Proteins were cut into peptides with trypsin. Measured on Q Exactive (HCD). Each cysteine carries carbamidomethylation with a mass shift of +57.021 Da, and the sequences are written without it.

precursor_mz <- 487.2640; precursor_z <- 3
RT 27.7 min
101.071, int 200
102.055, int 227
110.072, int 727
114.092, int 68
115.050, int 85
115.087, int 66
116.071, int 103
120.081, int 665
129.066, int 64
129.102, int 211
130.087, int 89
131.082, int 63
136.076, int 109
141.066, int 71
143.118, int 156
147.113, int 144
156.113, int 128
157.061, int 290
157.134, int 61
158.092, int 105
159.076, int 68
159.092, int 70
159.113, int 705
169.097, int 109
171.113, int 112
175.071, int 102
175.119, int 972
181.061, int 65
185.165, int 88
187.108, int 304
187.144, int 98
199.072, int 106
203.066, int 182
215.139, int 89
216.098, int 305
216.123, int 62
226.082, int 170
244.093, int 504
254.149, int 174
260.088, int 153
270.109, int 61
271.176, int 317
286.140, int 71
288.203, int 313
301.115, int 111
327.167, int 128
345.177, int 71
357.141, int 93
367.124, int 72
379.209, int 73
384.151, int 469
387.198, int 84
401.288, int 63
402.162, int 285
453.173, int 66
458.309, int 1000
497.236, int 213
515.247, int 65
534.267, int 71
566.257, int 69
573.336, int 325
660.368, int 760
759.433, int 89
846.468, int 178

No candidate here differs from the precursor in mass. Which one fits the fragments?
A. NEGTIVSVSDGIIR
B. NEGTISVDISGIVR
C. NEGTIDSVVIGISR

The answer is A. The b and y ion matches total 12 for A, 6 for B and 5 for C.

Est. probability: 99%
Assigned peaks: imm(E) at 102.06 | GT-28 internal at 131.08 | GT-18 internal at 141.07 | GI-28 internal at 143.12 | y1-17 at 158.09 | GT internal at 159.08 | VS-28 internal at 159.11 | VS-18 internal at 169.10 | GI internal at 171.11 | SD-28 internal at 175.07 | y1 at 175.12 | VS internal at 187.11 | TI-28 internal at 187.14 | SD internal at 203.07 | TI internal at 215.14 | a2 at 216.10 | b2-18 at 226.08 | b2 at 244.09 | SDG internal at 260.09 | y2-17 at 271.18 | DGI internal at 286.14 | y2 at 288.20 | b3 at 301.12 | b4-18 at 384.15 | y3 at 401.29 | b4 at 402.16 | y4 at 458.31 | b5-18 at 497.24 | b5 at 515.25 | y5 at 573.34 | y6 at 660.37 | y7 at 759.43 | y8 at 846.47